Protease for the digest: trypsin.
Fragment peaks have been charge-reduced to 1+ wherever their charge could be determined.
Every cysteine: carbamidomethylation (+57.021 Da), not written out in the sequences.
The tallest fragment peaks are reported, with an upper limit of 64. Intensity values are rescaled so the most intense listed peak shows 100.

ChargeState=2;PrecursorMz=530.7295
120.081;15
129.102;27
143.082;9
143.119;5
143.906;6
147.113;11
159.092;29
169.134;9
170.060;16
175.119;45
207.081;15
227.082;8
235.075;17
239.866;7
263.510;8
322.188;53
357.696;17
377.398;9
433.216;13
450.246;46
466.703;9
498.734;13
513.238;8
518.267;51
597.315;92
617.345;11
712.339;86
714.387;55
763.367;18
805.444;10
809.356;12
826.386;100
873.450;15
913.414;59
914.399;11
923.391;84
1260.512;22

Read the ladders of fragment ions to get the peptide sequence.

Precursor neutral mass is 1059.444 Da (m/z 530.7295, charge state 2+).

y ions in order from the C-terminus, measured from water plus a proton (19.018):
y1 175.119: +156.101 = R
y2 322.188: +147.069 = F
y3 450.246: +128.058 = Q
y4 597.315: +147.069 = F
y5 712.339: +115.024 = D
y6 826.386: +114.047 = N
y7 913.414: +87.028 = S
Beyond the last y ion, up to the whole peptide (MH+): 147.04 = M(+15.99)

M(+15.99)SNDFQFR is the matched peptide, and its calculated mass is 1059.444 Da.

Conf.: 0.99
Peaks accounted for: 120.081 -> immonium F, 175.119 -> y1, 207.081 -> a2, 235.075 -> b2, 322.188 -> y2, 433.216 -> y3-NH3, 450.246 -> y3, 498.734 -> prec-CH4SO++, 597.315 -> y4, 712.339 -> y5, 809.356 -> y6-NH3, 826.386 -> y6, 913.414 -> y7